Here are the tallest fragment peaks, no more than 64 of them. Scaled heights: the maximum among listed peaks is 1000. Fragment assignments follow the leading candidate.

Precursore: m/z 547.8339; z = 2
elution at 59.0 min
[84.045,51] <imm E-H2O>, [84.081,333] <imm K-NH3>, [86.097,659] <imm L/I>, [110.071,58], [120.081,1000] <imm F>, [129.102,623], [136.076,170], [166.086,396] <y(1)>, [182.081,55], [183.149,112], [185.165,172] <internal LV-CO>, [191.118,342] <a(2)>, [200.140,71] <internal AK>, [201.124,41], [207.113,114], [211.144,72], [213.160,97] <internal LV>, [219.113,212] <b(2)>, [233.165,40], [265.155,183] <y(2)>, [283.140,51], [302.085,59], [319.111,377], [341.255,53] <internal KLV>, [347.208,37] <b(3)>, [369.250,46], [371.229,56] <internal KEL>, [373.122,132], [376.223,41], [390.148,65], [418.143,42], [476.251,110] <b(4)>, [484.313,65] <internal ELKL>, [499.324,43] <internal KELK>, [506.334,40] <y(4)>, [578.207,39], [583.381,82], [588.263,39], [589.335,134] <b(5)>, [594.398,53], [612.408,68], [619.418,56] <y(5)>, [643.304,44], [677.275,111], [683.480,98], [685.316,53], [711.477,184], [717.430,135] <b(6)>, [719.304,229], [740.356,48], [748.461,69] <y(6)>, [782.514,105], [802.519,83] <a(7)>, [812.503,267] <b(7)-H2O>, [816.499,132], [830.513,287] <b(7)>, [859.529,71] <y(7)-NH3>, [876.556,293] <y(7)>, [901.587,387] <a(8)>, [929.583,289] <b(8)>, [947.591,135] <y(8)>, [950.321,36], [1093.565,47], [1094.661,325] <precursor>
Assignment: FAKELKLVF (99%)
Modifications: none; Formula: C55H87N11O12; Matched intensity: 65%; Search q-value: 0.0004; Protein match: U3 small nucleolar ribonucleoprotein protein IMP4 (IMP4, Q96G21); Observed mass: 1093.653 Da

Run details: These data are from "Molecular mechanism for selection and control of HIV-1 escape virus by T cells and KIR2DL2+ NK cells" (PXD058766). Species in the dataset: Homo sapiens and Human immunodeficiency virus 1. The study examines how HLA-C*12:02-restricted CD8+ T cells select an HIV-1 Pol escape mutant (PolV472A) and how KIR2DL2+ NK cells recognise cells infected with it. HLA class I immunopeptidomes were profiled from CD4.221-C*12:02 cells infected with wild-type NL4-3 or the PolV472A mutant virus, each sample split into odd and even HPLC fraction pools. Recorded for this sample: strain: CD4.221-C*12:02; material: B lymphoblastoid cells; treatment: HIV-1 NL4-3 PolV472A infection; genotype: virus Pol V472A mutant; time: 3 days post infection; extract: HLA class I peptides (W6/32 immunoprecipitation); fraction: even fraction pool. Data were acquired on peptides that had not been treated with a protease. Acquisition instrument: Q Exactive HF.